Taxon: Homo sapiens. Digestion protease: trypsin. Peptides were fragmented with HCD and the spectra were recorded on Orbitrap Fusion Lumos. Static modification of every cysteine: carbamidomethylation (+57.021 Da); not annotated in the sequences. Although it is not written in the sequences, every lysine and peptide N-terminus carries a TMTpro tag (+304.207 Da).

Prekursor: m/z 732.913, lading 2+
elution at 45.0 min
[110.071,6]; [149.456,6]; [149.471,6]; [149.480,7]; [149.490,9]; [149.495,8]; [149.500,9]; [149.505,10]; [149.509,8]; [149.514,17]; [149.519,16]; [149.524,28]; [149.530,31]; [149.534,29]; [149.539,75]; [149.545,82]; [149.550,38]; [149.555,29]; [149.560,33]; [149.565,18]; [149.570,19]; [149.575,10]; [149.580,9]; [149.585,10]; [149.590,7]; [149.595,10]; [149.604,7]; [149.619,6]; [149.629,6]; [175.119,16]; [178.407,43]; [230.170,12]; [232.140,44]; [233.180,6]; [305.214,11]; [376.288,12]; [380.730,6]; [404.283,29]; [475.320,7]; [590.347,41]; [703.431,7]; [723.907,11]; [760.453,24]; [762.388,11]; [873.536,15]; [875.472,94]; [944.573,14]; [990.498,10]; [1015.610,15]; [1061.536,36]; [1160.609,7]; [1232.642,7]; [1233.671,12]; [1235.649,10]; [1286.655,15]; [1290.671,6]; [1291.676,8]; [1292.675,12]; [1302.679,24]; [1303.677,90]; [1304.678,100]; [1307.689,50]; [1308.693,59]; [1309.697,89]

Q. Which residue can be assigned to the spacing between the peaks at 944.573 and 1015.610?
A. Between the peaks lies a gap of 71.037, matching alanine (A), for which the residue mass is 71.037.

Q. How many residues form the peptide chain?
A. Its length is 11 residues.

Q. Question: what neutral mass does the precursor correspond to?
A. 1463.811 Da, i.e. (m/z − 1.00728) × 2.

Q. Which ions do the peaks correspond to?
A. 175.119 = y1, 232.140 = y2, 305.214 = tag ion, 376.288 = a1, 404.283 = b1, 475.320 = b2, 590.347 = b3, 703.431 = b4, 723.907 = prec-H2O++, 760.453 = b5, 762.388 = y7, 873.536 = b6, 875.472 = y8, 944.573 = b7, 990.498 = y9, 1015.610 = b8, 1061.536 = y10, 1233.671 = b9

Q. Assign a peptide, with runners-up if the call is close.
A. VADIGLAAW[Dioxidation]GR
Confidence: 0.90

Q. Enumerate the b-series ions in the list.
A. b1, b2, b3, b4, b5, b6, b7, b8 and b9.

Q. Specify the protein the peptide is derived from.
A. Adenosylhomocysteinase (AHCY, P23526), residues 9 to 19.